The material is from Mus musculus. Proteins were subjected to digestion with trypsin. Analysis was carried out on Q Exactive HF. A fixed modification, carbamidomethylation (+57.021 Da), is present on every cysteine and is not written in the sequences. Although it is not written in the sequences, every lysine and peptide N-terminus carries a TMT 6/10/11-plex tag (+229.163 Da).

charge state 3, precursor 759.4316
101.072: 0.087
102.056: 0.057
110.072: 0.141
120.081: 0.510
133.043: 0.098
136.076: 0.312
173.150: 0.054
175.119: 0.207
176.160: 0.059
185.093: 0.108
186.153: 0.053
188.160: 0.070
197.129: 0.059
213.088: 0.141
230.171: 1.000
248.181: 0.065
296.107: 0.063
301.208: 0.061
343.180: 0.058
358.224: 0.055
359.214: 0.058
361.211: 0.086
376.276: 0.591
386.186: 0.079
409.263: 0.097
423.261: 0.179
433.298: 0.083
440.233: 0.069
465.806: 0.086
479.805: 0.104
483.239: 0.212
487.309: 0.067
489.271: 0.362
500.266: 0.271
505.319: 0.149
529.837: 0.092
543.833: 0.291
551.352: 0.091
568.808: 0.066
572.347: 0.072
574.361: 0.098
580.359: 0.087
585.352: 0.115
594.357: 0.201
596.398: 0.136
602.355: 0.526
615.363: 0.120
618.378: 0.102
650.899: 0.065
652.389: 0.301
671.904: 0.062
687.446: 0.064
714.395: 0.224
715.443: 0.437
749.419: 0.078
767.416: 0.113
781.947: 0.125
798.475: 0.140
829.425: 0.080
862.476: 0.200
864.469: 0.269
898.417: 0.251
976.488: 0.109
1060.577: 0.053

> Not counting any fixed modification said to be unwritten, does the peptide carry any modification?
No.

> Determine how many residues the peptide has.
The peptide is 15 residues long.

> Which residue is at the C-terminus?
The residue is arginine (R).

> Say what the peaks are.
175.119 [y1]; 500.266 [y4]; 714.395 [y6]; 829.425 [y7]; 976.488 [y8]; 359.214 [b1]; 423.261 [b3 2+]; 479.805 [b4 2+]; 543.833 [b5 2+]; 594.357 [b6 2+]; 650.899 [b7 2+]; 781.947 [b9 2+]; 386.186 [y3-NH3]; 483.239 [y4-NH3]; 585.352 [b6-H2O 2+]; 101.072 [imm(Q)]; 102.056 [imm(E)]; 120.081 [imm(F)]; 230.171 [intact tag]

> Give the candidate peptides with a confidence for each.
EKELQTIFDTLPPMR, firm, 99%
Probably co-isolated: MQLIM(ox)LCYNPDFEK (3+, m/z 759.39): 376.276 [y1]; 489.271 [b2]; 505.319 [y2]; 602.355 [b3]; 652.389 [y3]; 715.443 [b4]; 767.416 [y4]; 862.476 [b5]; 864.469 [y5]